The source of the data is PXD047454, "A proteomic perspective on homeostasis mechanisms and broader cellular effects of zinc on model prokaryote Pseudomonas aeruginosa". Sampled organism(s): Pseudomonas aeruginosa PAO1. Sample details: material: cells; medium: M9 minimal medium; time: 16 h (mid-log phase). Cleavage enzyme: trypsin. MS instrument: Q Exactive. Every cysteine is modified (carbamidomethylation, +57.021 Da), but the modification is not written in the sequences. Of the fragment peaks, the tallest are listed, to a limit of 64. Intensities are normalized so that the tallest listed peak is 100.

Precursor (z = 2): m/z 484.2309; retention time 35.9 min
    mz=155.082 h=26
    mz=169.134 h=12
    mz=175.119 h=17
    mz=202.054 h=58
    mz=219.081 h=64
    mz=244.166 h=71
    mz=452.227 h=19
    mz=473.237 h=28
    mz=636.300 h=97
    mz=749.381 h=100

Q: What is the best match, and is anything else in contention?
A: AM[+15.9949]LYDNPK
Assignment confidence: confident, 99%

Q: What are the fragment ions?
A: y2 at 244.166; y4 at 473.237; y5 at 636.300; y6 at 749.381; b2 at 219.081; b2-CH4SO at 155.082